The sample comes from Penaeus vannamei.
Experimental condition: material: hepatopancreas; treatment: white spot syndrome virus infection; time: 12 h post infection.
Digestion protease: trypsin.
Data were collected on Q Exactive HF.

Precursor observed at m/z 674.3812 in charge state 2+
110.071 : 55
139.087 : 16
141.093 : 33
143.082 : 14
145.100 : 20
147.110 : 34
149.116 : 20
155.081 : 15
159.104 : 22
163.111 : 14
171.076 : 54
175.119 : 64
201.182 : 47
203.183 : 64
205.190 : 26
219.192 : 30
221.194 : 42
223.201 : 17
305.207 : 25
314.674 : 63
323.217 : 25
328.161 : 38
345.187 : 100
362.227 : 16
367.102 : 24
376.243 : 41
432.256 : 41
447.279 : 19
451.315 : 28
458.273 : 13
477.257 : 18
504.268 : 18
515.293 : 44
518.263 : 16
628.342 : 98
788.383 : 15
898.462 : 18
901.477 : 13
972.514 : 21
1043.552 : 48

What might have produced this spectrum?
(itraq8)-AALGSPDASVR - very strong

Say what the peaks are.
[(175.119, "y1"), (432.256, "y4"), (788.383, "y8"), (901.477, "y9"), (972.514, "y10"), (376.243, "b1"), (447.279, "b2")]

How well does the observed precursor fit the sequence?
The mass error is +1.3 ppm, as the calculated m/z is 674.3803.

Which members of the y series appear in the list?
y1, y4, y8, y9 and y10.

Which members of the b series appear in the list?
b1 and b2.